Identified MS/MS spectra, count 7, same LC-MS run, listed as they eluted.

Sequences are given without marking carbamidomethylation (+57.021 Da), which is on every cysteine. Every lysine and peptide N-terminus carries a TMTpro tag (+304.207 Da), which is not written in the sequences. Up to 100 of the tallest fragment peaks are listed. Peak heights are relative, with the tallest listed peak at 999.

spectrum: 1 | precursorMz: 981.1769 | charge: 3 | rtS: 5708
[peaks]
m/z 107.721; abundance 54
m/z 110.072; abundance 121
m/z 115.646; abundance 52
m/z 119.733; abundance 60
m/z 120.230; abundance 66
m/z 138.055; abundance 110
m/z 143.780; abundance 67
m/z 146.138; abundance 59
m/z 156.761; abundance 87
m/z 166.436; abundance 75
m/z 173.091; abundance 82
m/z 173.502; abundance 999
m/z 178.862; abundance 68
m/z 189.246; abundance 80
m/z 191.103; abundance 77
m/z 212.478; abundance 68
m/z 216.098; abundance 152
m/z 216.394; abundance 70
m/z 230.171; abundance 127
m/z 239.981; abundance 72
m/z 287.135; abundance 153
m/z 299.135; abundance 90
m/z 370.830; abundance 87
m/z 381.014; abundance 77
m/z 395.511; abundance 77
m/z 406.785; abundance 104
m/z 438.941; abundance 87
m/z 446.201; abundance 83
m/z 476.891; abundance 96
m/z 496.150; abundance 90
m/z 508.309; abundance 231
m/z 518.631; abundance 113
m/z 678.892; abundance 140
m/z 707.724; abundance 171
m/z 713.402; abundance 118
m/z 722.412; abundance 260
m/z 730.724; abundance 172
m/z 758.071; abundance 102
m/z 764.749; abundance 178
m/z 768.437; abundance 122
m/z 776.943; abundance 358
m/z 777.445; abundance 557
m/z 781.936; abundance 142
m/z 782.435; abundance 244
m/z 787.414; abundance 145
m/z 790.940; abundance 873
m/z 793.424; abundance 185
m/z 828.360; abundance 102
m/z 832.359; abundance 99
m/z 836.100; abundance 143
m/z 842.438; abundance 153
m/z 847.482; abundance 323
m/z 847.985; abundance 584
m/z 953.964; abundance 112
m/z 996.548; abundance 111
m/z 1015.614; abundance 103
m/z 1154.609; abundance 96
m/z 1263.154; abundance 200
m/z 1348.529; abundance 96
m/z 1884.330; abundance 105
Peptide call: YKDNLNSHLPSNQSTSELNTA
Confidence: probable
Formula: C113[13C]14H203N31[15N]4O44
Error: +0.5 ppm
Bonds covered: 8 of 20
Protein: Cyclin-dependent kinase 6 (Cdk6, Q64261)
Peak identities:
191.103 → y2
1015.614 → b3
508.309 → b3++
678.892 → b6++
722.412 → b7++
790.940 → b8++
847.482 → b9++
996.548 → b12++
1154.609 → b15++
173.091 → y2-H2O
287.135 → y3-H2O
713.402 → b7-H2O++
781.936 → b8-H2O++
782.435 → b8-NH3++
299.135 → internal PSN
110.072 → immonium H
847.985 → b9++ 13C

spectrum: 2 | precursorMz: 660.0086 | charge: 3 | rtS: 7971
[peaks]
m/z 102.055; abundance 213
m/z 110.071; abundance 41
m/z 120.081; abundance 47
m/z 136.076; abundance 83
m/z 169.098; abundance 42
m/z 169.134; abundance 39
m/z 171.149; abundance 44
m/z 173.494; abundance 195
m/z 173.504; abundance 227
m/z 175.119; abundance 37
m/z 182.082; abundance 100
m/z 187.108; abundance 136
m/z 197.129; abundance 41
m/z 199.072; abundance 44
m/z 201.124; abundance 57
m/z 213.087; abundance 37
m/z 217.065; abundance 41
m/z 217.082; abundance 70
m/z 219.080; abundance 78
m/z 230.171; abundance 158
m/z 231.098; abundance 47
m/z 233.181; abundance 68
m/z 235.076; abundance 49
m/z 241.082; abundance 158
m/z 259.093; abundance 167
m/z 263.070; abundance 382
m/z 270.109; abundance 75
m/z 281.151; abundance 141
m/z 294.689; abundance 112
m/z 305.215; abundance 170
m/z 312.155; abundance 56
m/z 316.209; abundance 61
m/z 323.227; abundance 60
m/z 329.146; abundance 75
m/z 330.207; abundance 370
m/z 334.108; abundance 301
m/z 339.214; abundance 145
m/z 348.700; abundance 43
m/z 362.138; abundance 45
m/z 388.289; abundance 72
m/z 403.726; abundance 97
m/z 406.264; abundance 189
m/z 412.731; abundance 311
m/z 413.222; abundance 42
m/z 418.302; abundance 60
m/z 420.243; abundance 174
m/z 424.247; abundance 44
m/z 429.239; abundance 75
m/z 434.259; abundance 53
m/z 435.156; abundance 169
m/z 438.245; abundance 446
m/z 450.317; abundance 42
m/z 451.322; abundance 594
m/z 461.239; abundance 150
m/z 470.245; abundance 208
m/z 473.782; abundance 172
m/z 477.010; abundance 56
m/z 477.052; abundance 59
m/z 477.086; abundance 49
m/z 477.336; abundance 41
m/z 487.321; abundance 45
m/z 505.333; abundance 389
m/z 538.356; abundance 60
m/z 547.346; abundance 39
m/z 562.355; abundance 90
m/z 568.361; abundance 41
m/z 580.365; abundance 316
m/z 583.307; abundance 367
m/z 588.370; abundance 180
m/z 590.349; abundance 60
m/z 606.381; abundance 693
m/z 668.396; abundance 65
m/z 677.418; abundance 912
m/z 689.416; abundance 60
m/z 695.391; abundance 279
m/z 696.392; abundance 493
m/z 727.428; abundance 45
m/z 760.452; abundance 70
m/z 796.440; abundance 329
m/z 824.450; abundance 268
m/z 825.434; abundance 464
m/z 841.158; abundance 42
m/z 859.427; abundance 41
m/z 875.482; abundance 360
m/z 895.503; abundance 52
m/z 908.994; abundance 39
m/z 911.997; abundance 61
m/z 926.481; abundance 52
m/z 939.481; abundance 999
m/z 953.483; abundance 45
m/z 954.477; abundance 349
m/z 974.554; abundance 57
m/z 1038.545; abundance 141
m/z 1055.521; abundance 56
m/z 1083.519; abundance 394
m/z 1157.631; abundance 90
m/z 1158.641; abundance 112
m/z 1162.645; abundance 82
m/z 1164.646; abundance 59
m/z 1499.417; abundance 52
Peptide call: DYIEEEVTDEK
Confidence: confident
Formula: C74[13C]14H138N14[15N]4O32
Error: -1.8 ppm
Bonds covered: 10 of 10
Protein: Rab3 GTPase-activating protein catalytic subunit (Rab3gap1, Q80UJ7)
Peak identities:
451.322 → y1
580.365 → y2
695.391 → y3
796.440 → y4
895.503 → y5
420.243 → b1
583.307 → b2
696.392 → b3
825.434 → b4
954.477 → b5
1083.519 → b6
562.355 → y2-H2O
668.396 → a3
926.481 → a5
1055.521 → a6
102.055 → immonium E
136.076 → immonium Y
305.215 → whole tag

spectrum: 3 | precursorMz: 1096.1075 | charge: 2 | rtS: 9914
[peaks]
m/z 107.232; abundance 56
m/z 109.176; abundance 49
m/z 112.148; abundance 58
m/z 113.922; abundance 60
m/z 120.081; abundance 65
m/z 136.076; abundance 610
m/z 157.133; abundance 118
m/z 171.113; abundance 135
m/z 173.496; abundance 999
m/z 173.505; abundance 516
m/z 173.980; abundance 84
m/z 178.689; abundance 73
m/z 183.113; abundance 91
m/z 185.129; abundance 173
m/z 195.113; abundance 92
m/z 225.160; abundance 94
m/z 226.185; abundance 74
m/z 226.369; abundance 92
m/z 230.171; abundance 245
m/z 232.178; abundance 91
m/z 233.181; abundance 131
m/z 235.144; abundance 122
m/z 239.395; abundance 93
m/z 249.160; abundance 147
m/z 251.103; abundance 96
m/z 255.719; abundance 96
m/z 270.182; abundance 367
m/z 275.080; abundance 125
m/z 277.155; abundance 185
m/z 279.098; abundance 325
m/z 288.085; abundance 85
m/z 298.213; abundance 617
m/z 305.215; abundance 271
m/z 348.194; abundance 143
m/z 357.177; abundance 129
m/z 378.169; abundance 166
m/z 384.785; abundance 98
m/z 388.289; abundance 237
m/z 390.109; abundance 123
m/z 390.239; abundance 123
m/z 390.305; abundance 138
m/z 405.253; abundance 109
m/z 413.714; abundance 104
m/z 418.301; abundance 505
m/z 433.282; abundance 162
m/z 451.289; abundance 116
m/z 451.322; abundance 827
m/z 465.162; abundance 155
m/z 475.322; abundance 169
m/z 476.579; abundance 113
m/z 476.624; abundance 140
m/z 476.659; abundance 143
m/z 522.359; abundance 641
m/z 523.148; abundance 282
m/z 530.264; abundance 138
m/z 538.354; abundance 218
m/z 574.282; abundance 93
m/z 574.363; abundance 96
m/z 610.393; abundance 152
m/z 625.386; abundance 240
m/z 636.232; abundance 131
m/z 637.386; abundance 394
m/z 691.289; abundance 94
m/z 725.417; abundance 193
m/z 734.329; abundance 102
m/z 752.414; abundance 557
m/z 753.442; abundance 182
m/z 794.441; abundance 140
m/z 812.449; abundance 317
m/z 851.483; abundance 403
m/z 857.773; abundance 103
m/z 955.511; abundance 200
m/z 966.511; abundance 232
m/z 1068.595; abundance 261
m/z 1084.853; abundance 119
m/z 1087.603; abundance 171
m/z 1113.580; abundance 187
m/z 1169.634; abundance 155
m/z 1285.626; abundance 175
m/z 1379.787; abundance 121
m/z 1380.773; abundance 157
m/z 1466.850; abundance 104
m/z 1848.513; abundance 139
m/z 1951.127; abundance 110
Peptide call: IGYSSPLTLSDQSSK
Confidence: confident
Formula: C84[13C]14H161N19[15N]4O32
Error: -1.1 ppm
Bonds covered: 11 of 14
Protein: Long-chain-fatty-acid--CoA ligase 4 (Acsl4, Q9QUJ7)
Peak identities:
451.322 → y1
538.354 → y2
625.386 → y3
753.442 → y4
955.511 → y6
1068.595 → y7
1169.634 → y8
1379.787 → y10
418.301 → b1
475.322 → b2
725.417 → b4
812.449 → b5
794.441 → b5-H2O
390.305 → a1
610.393 → a3
1087.603 → parent-NH3++
136.076 → immonium Y
305.215 → whole tag

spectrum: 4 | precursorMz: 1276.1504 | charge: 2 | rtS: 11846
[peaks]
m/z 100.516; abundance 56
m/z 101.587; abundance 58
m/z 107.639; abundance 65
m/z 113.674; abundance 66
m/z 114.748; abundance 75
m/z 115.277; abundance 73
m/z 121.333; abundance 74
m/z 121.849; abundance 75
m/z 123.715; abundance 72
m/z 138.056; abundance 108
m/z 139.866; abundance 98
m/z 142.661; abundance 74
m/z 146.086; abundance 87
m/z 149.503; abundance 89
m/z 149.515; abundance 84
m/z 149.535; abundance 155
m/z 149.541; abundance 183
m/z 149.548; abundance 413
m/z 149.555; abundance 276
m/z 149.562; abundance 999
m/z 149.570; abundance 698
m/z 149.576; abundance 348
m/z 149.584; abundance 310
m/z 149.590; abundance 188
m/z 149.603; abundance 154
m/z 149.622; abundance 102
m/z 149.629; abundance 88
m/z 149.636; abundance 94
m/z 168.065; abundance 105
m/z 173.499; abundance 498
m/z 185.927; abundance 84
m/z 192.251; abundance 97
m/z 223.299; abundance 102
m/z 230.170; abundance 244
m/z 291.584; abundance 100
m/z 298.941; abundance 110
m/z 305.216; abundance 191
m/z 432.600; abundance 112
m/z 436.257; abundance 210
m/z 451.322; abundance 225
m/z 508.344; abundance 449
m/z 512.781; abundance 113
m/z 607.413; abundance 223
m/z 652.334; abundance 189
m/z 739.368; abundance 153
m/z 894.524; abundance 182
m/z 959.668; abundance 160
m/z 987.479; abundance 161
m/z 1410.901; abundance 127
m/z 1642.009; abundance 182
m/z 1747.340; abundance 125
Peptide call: MTDSFTEQADQVTADVGK
Confidence: probable
Formula: C96[13C]14H177N23[15N]4O39S
Error: +3.7 ppm
Bonds covered: 8 of 17
Protein: Dihydropteridine reductase (Qdpr, Q8BVI4)
Peak identities:
451.322 → y1
508.344 → y2
607.413 → y3
894.524 → y6
436.257 → b1
652.334 → b3
739.368 → b4
987.479 → b6
305.216 → whole tag

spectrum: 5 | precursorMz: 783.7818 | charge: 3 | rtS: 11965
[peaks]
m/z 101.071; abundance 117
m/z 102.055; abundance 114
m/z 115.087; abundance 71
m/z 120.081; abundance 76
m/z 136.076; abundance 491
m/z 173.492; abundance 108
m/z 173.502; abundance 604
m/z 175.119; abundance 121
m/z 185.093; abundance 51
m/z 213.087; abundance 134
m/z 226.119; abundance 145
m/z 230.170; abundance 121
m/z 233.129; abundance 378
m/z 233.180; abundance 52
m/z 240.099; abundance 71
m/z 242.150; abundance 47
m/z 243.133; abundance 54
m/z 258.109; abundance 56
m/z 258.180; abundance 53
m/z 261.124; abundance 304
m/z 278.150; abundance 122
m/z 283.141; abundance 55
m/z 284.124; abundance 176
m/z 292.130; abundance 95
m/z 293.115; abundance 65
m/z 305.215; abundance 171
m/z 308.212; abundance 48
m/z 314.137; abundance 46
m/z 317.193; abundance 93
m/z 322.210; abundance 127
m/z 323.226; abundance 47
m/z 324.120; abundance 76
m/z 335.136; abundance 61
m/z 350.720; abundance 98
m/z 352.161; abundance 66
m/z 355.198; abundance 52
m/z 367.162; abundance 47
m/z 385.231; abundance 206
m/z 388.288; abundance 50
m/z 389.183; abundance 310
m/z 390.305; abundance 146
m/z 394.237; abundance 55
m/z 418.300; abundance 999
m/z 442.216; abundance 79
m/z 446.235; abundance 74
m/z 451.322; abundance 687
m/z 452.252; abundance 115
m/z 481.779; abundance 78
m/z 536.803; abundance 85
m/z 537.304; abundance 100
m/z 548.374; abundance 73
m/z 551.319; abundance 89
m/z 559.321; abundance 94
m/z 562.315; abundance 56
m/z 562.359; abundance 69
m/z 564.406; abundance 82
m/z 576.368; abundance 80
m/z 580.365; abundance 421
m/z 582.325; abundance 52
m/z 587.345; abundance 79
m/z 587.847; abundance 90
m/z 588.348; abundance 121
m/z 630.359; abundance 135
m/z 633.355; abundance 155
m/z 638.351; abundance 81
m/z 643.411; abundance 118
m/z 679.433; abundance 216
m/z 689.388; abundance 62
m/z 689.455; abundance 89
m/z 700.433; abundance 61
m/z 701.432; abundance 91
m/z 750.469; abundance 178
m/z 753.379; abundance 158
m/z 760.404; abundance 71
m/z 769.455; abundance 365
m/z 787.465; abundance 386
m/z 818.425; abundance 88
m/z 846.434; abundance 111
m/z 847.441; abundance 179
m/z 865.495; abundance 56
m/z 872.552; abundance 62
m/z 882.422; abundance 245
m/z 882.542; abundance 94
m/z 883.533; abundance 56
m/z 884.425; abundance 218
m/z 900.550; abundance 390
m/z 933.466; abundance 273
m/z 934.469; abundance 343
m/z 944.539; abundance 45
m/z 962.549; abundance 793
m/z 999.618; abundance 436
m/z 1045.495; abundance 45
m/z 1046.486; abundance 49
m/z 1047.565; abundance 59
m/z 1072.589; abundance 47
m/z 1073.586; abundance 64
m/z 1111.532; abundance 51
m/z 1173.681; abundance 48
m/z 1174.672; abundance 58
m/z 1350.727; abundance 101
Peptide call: LPQGSLVPYQPDAVEK
Confidence: confident
Formula: C95[13C]14H175N21[15N]4O31
Error: -0.1 ppm
Bonds covered: 12 of 15
Protein: FAD synthase (Flad1, Q8R123)
Peak identities:
451.322 → y1
580.365 → y2
679.433 → y3
750.469 → y4
865.495 → y5
962.549 → y6
481.779 → y6++
1350.727 → y9
418.300 → b1
643.411 → b3
700.433 → b4
787.465 → b5
900.550 → b6
999.618 → b7
562.359 → y2-H2O
944.539 → y6-H2O
1072.589 → y7-H2O
1073.586 → y7-NH3
536.803 → y7-H2O++
769.455 → b5-H2O
882.542 → b6-H2O
390.305 → a1
872.552 → a6
185.093 → internal PD-CO
213.087 → internal PD
226.119 → internal PQ
233.129 → internal PY-CO
261.124 → internal PY
283.141 → internal PQG
284.124 → internal PDA
292.130 → internal YQ
389.183 → internal PYQ
582.325 → internal PQGSLV
101.071 → immonium Q
102.055 → immonium E
136.076 → immonium Y
305.215 → whole tag
537.304 → y7-H2O++ 13C

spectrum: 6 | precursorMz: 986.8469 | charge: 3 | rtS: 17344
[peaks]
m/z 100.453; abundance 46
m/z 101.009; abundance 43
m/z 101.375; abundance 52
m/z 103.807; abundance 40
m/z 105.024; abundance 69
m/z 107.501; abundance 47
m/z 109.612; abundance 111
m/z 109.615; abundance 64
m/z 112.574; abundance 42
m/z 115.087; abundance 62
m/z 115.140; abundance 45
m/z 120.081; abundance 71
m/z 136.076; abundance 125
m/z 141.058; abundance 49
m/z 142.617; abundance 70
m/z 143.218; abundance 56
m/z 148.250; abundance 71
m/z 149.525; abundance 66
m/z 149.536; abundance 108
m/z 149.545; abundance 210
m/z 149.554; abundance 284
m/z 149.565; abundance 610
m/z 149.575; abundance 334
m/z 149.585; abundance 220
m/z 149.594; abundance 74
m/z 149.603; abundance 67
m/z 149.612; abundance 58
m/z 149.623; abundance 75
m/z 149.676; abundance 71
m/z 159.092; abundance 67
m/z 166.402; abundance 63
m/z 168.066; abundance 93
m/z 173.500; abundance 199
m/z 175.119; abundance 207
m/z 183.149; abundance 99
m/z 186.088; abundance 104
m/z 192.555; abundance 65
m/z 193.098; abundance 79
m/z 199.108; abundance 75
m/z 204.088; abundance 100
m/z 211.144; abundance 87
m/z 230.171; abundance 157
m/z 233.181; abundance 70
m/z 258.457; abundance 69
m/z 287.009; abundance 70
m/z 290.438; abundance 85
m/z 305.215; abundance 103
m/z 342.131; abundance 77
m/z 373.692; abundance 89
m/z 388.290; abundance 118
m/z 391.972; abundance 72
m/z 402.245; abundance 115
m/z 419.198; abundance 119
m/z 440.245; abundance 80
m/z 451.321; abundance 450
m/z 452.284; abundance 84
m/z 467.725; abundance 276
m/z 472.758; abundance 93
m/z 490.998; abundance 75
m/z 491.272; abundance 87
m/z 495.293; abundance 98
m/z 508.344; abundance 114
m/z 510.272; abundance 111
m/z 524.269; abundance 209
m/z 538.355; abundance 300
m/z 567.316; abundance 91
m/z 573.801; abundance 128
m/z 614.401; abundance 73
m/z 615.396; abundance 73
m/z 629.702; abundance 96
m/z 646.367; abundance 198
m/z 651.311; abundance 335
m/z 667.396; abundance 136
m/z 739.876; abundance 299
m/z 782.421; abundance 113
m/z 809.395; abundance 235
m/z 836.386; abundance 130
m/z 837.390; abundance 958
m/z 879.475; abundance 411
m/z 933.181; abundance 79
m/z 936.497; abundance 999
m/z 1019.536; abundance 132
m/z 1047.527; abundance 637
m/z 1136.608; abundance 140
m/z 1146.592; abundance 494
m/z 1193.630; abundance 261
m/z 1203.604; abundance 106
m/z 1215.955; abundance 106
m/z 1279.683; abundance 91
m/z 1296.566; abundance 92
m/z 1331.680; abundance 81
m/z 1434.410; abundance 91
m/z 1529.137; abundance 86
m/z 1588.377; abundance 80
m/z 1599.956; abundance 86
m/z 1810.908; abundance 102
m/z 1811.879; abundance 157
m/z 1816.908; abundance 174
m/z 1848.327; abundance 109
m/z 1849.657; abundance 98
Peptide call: GECWPIVGQFSSIGSLGPDESK
Confidence: confident
Formula: C119[13C]14H206N28[15N]4O41S
Error: +3.3 ppm
Bonds covered: 15 of 21
Protein: Tyrosyl-DNA phosphodiesterase 1 (Tdp1, Q8BJ37)
Peak identities:
451.321 → y1
538.355 → y2
667.396 → y3
782.421 → y4
879.475 → y5
440.245 → y5++
936.497 → y6
1136.608 → y8
1193.630 → y9
491.272 → b2
651.311 → b3
837.390 → b4
1047.527 → b6
1146.592 → b7
1203.604 → b8
1331.680 → b9
809.395 → a4
1019.536 → a6
342.131 → internal PDE
495.293 → internal PIVGQ
120.081 → immonium F
159.092 → immonium W
305.215 → whole tag

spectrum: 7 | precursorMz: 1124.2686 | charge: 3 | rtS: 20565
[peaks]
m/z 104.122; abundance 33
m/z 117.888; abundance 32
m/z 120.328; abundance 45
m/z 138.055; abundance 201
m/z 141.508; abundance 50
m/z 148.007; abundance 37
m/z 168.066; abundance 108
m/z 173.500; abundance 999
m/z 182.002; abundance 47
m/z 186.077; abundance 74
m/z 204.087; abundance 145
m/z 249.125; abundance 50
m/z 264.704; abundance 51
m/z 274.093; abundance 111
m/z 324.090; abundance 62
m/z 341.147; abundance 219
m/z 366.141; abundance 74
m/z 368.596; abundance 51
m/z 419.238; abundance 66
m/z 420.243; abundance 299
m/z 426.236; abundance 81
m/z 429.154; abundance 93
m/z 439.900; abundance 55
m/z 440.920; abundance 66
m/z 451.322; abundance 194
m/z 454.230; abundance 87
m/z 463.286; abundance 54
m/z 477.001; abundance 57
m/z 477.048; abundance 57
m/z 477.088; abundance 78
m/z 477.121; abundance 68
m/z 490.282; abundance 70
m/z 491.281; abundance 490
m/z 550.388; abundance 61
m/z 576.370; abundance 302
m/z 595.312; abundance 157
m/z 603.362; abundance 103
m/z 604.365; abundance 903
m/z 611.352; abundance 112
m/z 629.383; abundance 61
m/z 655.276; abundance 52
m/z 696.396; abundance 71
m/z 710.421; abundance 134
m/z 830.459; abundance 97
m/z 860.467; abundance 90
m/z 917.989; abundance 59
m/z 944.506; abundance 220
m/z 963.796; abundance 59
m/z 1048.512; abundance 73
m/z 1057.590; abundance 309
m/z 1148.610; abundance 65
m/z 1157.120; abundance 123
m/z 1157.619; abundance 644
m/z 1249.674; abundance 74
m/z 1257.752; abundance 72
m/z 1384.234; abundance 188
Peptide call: DAIPENLPPLTADFAEDKDVCK
Confidence: confident
Formula: C131[13C]21H243N29[15N]6O47S
Error: -3.2 ppm
Bonds covered: 12 of 21
Protein: Albumin (ALB, P02769)
Peak identities:
451.322 → y1
611.352 → y2
710.421 → y3
1257.752 → y5
629.383 → y5++
860.467 → y9++
917.989 → y10++
1157.619 → y15++
1384.234 → y19++
420.243 → b1
491.281 → b2
604.365 → b3
830.459 → b5
944.506 → b6
1057.590 → b7
1148.610 → y15-H2O++
463.286 → a2
576.370 → a3
341.147 → internal PEN
454.230 → internal IPEN
595.312 → internal PPLTAD

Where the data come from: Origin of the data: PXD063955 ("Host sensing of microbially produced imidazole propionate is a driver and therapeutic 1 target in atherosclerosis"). The specimen is from Mus musculus. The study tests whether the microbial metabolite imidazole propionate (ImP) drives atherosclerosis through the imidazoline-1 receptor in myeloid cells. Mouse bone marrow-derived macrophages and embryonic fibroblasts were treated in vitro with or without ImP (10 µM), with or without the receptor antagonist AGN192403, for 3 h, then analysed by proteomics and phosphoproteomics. Digestion was done with trypsin. The instrument was Orbitrap Fusion, and the fragmentation method was HCD.